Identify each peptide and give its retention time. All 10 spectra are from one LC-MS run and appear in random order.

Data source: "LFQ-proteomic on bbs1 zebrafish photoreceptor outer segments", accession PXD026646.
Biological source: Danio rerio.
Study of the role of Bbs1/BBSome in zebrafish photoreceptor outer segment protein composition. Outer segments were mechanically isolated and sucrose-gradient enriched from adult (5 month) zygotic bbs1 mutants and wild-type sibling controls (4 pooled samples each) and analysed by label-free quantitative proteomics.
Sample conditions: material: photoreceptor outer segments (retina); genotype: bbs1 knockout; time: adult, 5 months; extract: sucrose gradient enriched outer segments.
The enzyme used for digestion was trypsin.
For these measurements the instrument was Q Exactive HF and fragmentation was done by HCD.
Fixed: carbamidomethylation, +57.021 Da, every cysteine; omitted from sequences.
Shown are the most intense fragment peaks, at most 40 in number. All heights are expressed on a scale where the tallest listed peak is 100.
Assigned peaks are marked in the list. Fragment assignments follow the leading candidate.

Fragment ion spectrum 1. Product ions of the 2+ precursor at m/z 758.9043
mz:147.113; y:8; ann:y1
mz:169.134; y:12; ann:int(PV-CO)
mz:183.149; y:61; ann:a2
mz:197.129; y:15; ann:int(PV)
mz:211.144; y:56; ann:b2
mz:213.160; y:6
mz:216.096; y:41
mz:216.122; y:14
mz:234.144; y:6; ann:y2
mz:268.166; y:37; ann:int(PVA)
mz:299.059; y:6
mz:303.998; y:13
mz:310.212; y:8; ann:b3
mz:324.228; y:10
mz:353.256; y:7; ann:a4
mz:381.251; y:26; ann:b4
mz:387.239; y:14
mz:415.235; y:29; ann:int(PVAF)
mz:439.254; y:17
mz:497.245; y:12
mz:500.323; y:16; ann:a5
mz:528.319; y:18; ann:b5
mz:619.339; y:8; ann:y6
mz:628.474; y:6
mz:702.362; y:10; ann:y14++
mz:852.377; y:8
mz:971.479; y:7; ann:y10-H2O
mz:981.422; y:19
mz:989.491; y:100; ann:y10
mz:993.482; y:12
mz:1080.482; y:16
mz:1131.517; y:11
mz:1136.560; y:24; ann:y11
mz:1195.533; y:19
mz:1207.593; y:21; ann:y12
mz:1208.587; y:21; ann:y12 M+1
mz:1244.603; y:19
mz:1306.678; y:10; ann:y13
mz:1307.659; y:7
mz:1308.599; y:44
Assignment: IPVAFPTGDANSLSK
Assignment confidence: secure
Probably mixed in: PIIDVENM(ox)TDLDK (2+, m/z 759.87): b3 at 324.228, b4 at 439.254, y7 at 852.377, y8 at 981.422, y9 at 1080.482, y11 at 1308.599
Recorded at 67.8 min

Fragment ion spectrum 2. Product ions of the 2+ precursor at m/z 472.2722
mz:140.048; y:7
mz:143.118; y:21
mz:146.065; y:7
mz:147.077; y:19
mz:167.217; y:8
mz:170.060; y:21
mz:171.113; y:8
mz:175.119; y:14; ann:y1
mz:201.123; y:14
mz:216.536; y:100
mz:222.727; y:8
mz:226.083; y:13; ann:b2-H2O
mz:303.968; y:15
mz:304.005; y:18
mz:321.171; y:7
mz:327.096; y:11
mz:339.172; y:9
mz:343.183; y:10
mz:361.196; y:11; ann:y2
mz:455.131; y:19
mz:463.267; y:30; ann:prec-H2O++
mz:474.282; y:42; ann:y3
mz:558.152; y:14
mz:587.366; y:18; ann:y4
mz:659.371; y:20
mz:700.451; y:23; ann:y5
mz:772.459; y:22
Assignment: QDLILWR
Assignment confidence: secure
Recorded at 76.7 min

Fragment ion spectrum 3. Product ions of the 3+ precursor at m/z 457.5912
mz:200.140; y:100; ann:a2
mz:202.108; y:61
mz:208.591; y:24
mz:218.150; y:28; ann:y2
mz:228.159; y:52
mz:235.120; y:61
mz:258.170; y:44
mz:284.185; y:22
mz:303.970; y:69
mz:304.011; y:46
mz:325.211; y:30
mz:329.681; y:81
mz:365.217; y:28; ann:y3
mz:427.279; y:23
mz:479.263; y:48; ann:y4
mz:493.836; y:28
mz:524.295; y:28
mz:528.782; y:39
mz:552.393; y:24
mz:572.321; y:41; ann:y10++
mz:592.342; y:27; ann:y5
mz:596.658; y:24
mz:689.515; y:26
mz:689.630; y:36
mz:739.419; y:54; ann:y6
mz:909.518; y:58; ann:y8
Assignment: NLPHAVFLNFAK
Assignment confidence: secure
Recorded at 79.5 min

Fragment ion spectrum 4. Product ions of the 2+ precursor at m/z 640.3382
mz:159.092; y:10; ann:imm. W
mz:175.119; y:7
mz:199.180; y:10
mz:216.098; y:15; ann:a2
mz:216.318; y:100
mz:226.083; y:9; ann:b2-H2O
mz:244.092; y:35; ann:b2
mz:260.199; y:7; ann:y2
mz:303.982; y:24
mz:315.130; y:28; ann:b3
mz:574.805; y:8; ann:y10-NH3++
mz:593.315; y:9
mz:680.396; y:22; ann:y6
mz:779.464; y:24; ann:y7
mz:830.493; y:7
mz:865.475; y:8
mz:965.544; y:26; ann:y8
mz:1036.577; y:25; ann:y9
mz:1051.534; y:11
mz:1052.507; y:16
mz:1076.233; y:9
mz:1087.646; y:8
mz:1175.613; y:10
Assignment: NEAWVGVYTLK
Assignment confidence: secure
Recorded at 74.0 min

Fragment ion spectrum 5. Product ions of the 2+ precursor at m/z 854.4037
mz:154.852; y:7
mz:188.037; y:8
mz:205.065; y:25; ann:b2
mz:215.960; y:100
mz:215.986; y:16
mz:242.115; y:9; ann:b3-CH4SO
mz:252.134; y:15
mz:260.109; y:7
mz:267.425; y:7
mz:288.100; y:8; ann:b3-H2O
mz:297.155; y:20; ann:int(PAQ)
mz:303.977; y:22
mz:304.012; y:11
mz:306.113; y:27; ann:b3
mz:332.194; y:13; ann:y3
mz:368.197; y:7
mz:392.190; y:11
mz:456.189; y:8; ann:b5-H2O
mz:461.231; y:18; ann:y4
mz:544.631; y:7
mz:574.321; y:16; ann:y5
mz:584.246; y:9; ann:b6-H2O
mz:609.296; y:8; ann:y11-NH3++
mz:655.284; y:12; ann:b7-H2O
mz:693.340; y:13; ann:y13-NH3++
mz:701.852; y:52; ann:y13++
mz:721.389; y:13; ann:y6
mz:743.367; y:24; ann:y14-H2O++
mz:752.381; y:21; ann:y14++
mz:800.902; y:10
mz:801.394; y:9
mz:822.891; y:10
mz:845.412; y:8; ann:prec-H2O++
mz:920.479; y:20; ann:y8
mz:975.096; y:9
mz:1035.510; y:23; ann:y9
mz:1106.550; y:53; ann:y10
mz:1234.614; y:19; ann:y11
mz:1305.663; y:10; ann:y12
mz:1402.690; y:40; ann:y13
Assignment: GM(ox)TPAQADAQFLENAK
Assignment confidence: secure
Recorded at 56.5 min

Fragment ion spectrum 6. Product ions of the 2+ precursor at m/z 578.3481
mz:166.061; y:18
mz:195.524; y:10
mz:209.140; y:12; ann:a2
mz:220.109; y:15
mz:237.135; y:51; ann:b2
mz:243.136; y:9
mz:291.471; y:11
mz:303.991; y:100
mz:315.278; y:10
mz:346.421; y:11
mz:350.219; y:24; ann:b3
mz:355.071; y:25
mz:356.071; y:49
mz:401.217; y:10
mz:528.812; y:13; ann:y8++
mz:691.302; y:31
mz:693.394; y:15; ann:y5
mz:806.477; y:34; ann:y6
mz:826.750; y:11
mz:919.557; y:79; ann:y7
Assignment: VHLLLELYR
Assignment confidence: secure
Recorded at 79.2 min

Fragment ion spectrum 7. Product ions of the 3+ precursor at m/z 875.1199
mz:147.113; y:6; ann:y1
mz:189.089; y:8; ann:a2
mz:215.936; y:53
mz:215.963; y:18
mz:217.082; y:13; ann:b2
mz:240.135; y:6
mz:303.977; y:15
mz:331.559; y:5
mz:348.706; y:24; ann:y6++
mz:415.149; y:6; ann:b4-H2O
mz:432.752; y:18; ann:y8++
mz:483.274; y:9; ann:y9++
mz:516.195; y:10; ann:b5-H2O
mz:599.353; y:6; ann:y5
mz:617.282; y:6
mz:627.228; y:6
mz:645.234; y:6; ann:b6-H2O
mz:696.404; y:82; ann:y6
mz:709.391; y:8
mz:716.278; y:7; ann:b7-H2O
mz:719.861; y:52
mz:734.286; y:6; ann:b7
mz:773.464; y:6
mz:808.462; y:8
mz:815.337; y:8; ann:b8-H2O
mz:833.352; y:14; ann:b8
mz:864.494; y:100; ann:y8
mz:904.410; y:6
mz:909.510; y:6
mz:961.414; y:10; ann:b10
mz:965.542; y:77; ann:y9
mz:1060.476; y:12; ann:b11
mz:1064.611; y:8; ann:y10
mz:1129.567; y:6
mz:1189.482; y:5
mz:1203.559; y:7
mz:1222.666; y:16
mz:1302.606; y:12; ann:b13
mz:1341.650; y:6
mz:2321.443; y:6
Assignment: SESETEAVAGVLEVGTVTPAPPVQQK
Assignment confidence: secure
Recorded at 84.2 min

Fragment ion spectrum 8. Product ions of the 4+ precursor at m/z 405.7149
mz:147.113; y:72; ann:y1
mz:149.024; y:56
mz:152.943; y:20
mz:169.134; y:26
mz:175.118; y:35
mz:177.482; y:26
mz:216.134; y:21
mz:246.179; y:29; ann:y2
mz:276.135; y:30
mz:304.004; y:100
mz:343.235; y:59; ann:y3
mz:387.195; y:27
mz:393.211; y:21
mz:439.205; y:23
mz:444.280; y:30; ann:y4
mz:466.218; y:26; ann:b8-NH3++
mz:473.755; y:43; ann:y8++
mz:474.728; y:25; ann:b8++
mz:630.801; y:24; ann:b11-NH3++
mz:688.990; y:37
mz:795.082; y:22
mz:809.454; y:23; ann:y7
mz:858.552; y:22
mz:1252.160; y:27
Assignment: KTDETVHHVETPVK
Assignment confidence: secure
Recorded at 19.9 min

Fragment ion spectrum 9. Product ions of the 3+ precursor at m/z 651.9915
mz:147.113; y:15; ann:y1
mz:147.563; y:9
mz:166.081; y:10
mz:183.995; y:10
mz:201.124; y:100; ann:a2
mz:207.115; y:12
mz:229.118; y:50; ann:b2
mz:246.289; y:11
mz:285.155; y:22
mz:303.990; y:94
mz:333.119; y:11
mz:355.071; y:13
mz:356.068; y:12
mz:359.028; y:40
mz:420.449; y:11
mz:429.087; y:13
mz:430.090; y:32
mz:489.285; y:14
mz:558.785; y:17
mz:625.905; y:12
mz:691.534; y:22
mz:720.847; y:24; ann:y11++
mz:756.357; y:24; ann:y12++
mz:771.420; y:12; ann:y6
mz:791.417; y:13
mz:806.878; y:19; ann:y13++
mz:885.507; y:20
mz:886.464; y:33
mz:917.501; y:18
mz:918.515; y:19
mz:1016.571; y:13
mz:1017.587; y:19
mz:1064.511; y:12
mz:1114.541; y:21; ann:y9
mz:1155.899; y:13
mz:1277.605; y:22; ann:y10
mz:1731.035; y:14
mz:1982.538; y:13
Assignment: DLLTAYYDLDYLHNPK
Assignment confidence: secure
Recorded at 95.7 min

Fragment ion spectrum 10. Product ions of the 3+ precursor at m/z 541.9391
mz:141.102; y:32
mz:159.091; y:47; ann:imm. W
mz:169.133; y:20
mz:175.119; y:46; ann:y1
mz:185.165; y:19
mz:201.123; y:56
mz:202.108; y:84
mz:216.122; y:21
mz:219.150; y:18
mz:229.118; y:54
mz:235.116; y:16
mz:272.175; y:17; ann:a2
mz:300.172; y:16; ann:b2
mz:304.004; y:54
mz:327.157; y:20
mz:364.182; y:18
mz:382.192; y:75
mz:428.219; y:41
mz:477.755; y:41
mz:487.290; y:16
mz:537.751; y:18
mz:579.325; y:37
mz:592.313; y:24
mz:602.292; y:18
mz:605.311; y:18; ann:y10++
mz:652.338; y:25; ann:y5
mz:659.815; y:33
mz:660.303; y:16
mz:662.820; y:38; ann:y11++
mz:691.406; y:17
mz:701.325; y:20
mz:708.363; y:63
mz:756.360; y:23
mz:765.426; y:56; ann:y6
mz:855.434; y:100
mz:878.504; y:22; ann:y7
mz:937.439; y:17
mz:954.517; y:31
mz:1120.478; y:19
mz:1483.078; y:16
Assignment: IWDSDELLEGYKR
Assignment confidence: secure
Recorded at 71.3 min